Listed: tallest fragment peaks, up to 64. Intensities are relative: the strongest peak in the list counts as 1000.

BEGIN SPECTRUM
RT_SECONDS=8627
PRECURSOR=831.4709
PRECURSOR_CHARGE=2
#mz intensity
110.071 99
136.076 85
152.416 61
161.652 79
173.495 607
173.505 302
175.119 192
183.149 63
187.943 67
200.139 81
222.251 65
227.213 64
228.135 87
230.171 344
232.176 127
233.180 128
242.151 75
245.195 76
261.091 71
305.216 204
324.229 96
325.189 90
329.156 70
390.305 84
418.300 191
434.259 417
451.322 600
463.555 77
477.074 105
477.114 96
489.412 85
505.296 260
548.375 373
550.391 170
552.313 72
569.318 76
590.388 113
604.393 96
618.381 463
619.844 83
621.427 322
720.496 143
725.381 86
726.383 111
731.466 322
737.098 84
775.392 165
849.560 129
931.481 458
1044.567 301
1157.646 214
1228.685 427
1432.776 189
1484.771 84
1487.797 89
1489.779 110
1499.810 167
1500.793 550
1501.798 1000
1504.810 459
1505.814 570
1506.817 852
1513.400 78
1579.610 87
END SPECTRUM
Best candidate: [+304.2071]-EALIVGGVGC[+57.0215]NLR
Reliability: 99%
Chemical formula: C65[13C]7H125N19[15N]2O21S
Calculated mass: 1660.9255 Da
Bond coverage: 6 of 12
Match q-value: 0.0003
Taxon: Mus musculus
Measured neutral mass: 1660.927 Da
Residues the ladder does not order: V5-G6, G7-L12
Annotated peaks: 175.119 = y1, 305.216 = whole tag, 434.259 = b1, 505.296 = b2, 590.388 = a3, 618.381 = b3, 731.466 = b4, 775.392 = y7, 931.481 = y9, 1044.567 = y10, 1157.646 = y11, 1228.685 = y12

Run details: The sample was sourced from Mus musculus. Digestion: trypsin. Instrument: Orbitrap Fusion; fragmentation: HCD.